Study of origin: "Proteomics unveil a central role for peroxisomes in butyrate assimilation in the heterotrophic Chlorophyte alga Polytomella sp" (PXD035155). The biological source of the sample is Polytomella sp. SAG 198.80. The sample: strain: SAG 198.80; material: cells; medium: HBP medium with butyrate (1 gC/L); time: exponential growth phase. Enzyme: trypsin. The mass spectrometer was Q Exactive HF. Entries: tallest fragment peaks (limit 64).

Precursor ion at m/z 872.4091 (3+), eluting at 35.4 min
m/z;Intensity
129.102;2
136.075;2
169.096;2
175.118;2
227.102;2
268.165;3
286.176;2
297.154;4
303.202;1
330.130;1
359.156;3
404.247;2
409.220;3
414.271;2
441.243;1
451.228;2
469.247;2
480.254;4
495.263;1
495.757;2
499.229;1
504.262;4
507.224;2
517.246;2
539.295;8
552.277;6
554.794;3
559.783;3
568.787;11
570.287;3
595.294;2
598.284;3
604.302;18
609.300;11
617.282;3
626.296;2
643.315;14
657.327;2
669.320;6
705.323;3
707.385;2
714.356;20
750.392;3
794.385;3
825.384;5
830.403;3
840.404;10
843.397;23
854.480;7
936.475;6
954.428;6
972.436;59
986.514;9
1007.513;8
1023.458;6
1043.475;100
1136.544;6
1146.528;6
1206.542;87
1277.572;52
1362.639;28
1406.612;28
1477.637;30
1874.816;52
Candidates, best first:
1. AMPAQGGKPATQAEAYAEEAYAFSR | 0.99
Mods: none; Precursor error: -2.6 ppm; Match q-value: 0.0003; Residues the ladder does not order: A1-Q5, G6-Q12, F23-S24
Annotation: 175.12 = y1; 409.22 = y3; 480.25 = y4; 643.32 = y5; 714.36 = y6; 843.40 = y7; 972.44 = y8; 1043.48 = y9; 1206.54 = y10; 1277.57 = y11; 1406.61 = y12; 1477.64 = y13; 499.23 = b5; 626.30 = y5-NH3; 825.38 = y7-H2O; 954.43 = y8-H2O; 169.10 = internal PA; 297.15 = internal PAQ; 330.13 = internal AEE; 598.28 = internal PATQAE; 136.08 = imm(Y)